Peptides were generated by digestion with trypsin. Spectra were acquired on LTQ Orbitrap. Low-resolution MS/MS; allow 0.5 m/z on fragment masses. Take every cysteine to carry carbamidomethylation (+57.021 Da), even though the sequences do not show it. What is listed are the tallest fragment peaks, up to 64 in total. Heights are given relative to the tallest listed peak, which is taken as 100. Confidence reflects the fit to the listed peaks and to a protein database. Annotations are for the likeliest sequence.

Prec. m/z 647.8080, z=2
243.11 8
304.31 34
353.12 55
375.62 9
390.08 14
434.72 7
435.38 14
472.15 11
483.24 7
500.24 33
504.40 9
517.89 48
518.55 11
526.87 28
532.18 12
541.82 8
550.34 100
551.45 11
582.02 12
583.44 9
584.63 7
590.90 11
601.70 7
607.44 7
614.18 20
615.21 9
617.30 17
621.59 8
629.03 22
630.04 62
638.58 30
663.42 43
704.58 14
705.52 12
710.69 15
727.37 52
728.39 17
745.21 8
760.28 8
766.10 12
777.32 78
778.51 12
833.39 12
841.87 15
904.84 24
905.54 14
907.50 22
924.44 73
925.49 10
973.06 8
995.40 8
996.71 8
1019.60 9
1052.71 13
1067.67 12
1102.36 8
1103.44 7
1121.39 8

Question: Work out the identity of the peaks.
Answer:
mz,ion
304.31,y2
435.38,y3
550.34,y4
663.42,y5
777.32,y6
924.44,y7
1052.71,y8
526.87,y8++
583.44,y9++
243.11,b2
518.55,b4
907.50,y7-NH3
353.12,b3-H2O
500.24,b4-H2O
727.37,b6-H2O
551.45,y4 M+1
728.39,b6-H2O M+1
778.51,y6 M+1
925.49,y7 M+1

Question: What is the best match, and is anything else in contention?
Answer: ELQFNLDMER
Chance of being right: 99%
Alternative assignments: none close

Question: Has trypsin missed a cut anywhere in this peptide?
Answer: None present.

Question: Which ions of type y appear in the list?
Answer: y2, y3, y4, y5, y6, y7, y8 and y9.

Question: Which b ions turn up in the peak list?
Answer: b2 and b4.